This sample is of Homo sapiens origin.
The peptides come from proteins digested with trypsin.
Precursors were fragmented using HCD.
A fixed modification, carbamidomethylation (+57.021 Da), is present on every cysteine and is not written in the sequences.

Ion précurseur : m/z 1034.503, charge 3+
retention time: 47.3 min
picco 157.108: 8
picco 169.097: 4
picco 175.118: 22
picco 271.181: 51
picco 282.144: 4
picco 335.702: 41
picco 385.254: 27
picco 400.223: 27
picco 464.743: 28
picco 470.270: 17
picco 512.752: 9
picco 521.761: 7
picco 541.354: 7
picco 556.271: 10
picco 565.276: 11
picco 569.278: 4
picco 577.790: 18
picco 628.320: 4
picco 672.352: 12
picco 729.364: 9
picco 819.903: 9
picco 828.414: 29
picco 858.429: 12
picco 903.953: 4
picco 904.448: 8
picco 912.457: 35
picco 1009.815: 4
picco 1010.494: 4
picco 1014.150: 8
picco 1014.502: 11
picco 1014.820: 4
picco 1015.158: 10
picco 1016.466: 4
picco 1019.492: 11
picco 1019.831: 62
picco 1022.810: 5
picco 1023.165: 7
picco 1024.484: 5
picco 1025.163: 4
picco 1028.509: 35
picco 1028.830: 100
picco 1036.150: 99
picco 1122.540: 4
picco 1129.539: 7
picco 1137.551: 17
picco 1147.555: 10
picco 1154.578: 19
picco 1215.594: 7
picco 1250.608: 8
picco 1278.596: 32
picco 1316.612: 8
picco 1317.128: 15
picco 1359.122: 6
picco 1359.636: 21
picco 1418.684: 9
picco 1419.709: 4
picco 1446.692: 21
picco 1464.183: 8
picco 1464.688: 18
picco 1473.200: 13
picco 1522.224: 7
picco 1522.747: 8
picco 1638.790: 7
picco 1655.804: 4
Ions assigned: y1+ +R 175.118, y3+ +PL 385.254, y4+ +R 541.354, y4++ 271.181, y5++ +E 335.702, y6++ +E 400.223, y7++ +E 464.743, y9+ +PE 1154.578, y9++ 577.790, y10++ +T 628.320, y12++ +TT 729.364, y14+ +PT 1655.804, y14++ 828.414, y16++ +PA 912.457, y20++ 1122.540, y21++ +W 1215.594, y23++ +MA 1316.612, y26++ +LAE 1473.200, b4+ 470.270, b6+ +MA 672.352, b7+ +W 858.429, b10+ +TTS 1147.555, b11+ +M 1278.596, b13+ +PA 1446.692, b24++ 1359.122, b26++ +PL 1464.183, y1-H2O+ 157.108, y9-NH3+ 1137.551, y9-NH3++ 569.278, y14-NH3+ 1638.790, y14-NH3++ 819.903, y16-NH3++ 903.953, y26-NH3++ 1464.688, b9-H2O++ 521.761, b10-H2O+ 1129.539, b10-H2O++ 565.276, a13+ 1418.684, parent-H2O+++ 1028.509, parent-NH3+++ 1028.830, int(PA) 169.097, y16-NH3++ M+1 904.448
Best hit: RLAEMAWTTSMPAPTTTTPEEEERPLR - confident
Modified residues: none
Elemental formula: C132H213N37O45S2
Explained intensity: 69%
Bond coverage: 16 of 26
Protein match: Soluble scavenger receptor cysteine-rich domain-containing protein SSC5D (SSC5D, A1L4H1)
Taxon: Homo sapiens
Order not fixed by the main ion series: L2-E4, M5-A6, T8-S10, P12-A13, P14-T15, P19-E20, P25-L26